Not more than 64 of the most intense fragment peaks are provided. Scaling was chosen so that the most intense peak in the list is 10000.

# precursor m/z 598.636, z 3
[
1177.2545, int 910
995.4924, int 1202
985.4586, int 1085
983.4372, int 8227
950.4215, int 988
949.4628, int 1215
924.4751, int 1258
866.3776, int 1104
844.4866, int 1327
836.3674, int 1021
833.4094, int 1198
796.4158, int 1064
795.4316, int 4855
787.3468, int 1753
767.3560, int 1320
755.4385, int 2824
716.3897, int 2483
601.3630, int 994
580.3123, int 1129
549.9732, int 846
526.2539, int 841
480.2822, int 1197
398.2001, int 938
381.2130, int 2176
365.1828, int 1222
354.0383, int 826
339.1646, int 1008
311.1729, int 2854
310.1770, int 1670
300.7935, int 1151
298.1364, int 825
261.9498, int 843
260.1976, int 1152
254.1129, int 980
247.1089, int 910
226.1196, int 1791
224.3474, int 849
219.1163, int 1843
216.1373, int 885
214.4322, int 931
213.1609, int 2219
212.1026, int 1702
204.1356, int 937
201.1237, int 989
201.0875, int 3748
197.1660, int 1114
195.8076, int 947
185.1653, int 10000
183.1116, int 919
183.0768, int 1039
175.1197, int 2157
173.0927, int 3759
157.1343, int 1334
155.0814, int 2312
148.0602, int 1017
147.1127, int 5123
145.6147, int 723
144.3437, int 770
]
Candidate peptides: {"KLADDEDYKDVQNLK": "99%"}
Mods: none | Share of listed intensity explained: 15% | Cleavages seen: 7 of 14 | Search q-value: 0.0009 | Species: Rattus norvegicus
Ion assignments:
y1: 147.1127
y2: 260.1976
b5-NH3: 526.2539
y5: 601.3630
y6: 716.3897
b7: 787.3468
y14 2+: 833.4094
y7: 844.4866
b8: 950.4215

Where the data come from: organism=Rattus norvegicus. Sample details: strain: Sprague-Dawley; material: liver; treatment: disulfiram; dose: 100 mg/kg body weight; medium: standard diet; time: 12 weeks. Digestion was done with trypsin. Note that the data were acquired on Q Exactive with HCD fragmentation.